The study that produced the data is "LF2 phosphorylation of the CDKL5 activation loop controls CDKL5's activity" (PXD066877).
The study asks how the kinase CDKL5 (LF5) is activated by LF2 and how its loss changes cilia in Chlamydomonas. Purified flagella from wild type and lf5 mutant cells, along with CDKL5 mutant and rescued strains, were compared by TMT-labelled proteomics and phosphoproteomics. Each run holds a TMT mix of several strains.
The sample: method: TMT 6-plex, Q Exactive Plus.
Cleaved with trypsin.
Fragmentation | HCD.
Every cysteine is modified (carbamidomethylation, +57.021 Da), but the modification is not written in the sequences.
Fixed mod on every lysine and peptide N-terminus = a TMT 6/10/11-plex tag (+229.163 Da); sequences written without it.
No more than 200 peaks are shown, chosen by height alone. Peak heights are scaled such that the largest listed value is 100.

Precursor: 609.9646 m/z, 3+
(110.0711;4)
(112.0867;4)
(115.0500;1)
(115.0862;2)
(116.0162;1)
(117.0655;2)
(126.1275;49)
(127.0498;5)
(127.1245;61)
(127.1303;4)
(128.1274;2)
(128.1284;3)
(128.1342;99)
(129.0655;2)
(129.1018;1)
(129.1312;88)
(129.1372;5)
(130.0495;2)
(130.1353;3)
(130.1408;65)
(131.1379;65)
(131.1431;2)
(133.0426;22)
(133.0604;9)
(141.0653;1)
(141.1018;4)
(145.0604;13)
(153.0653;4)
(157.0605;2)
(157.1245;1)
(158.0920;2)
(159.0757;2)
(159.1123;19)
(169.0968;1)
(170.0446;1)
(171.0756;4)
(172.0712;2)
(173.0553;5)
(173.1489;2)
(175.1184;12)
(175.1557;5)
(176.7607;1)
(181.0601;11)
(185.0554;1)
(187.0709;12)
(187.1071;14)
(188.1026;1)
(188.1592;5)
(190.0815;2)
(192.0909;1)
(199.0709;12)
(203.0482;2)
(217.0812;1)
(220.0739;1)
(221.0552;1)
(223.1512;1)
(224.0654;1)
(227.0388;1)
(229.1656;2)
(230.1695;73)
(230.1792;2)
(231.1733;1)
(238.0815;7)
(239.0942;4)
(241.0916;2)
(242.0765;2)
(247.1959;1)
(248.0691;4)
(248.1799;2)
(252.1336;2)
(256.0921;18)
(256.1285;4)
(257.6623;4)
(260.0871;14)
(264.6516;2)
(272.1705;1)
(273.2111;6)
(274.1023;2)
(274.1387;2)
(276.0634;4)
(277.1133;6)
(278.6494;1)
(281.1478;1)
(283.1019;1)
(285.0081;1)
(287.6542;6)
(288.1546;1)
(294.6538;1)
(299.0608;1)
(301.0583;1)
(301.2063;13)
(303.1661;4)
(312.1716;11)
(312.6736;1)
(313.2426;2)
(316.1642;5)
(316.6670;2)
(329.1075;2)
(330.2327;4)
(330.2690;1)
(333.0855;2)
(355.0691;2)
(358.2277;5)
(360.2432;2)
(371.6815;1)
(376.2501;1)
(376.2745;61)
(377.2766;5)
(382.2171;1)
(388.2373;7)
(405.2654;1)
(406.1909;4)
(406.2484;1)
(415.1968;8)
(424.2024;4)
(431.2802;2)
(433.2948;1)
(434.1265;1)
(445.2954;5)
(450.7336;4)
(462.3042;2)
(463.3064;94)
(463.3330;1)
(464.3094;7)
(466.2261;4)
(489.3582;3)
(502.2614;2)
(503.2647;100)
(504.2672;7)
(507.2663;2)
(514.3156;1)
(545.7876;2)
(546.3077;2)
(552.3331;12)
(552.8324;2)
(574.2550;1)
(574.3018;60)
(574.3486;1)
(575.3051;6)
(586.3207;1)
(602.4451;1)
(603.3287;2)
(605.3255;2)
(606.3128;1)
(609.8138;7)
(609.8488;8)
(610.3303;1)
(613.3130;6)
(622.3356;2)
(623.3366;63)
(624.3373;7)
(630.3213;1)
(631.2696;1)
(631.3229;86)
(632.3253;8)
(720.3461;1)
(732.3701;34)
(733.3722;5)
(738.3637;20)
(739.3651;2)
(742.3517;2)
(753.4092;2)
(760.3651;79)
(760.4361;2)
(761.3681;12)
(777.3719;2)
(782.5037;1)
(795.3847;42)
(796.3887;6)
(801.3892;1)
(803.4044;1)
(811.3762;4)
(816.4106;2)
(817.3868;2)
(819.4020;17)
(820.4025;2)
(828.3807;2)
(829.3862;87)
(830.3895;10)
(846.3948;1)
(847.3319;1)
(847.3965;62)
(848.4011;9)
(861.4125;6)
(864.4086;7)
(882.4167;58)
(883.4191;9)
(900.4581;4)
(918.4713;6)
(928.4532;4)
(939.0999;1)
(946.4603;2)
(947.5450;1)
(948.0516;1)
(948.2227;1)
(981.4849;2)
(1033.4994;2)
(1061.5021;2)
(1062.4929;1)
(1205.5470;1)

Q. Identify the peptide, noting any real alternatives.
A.
- ASDAGESVSGDCSK (prob. 99%)

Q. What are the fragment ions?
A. y1 +K at 376.2745, y2 +S at 463.3064, y3 +C at 623.3366, y3^2 at 312.1716, y4 +D at 738.3637, y5 +G at 795.3847, y6 +S at 882.4167, y7 +V at 981.4849, b1 +A at 301.2063, b2 +S at 388.2373, b3 +D at 503.2647, b4 +A at 574.3018, b5 +G at 631.3229, b6 +E at 760.3651, b7 +S at 847.3965, b8 +V at 946.4603, b9 +S at 1033.4994, b11 +GD at 1205.5470, y2-H2O at 445.2954, y2-H2O^2 at 223.1512, y3-H2O at 605.3255, y3-NH3 at 606.3128, y3-H2O^2 at 303.1661, y4-H2O at 720.3461, y5-H2O at 777.3719, y6-H2O at 864.4086, b5-H2O at 613.3130, b6-H2O at 742.3517, b7-H2O at 829.3862, b8-H2O at 928.4532, a1 at 273.2111, a2 at 360.2432, a4 at 546.3077, a5 at 603.3287, a6 at 732.3701, a7 at 819.4020, a8 at 918.4713, int SG-CO at 117.0655, int SG-H2O at 127.0498, int AG at 129.0655, int SG at 145.0604, int DA-CO at 159.0757, int SV-CO at 159.1123, int SV-H2O at 169.0968, int GD at 173.0553, int DA at 187.0709, int SV at 187.1071, int ES-H2O at 199.0709, int ES at 217.0812, int CS-CO at 220.0739, int SGD-H2O at 242.0765, int CS at 248.0691, int SDA-H2O at 256.0921, int SVS-H2O at 256.1285, int SGD at 260.0871, int SDA at 274.1023, int SVS at 274.1387, int DC at 276.0634, int GDC at 333.0855, imm(C(cam)) at 133.0426, cleaved tag at 230.1695, reporter ion at 126.1275, reporter ion at 127.1245, reporter ion at 127.1303, reporter ion at 128.1274, reporter ion at 128.1284, reporter ion at 128.1342, reporter ion at 129.1312, reporter ion at 129.1372, reporter ion at 130.1353, reporter ion at 130.1408, reporter ion at 131.1379, reporter ion at 131.1431, cleaved tag 13C at 231.1733, y3^2 13C at 312.6736, y1 13C at 377.2766, y2 13C at 464.3094, b3 13C at 504.2672, b4 13C at 575.3051, y3 13C at 624.3373, b5 13C at 632.3253, a6 13C at 733.3722, y4 13C at 739.3651, b6 13C at 761.3681, y5 13C at 796.3887, a7 13C at 820.4025, b7-H2O 13C at 830.3895, b7 13C at 848.4011, y6 13C at 883.4191

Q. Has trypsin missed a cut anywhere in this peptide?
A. Zero missed sites.

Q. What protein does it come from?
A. Uncharacterized protein (CHLRE_16g657650v5, A8J8I8), residues 55 to 68.

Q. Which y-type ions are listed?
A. y1, y2, y3, y4, y5, y6 and y7.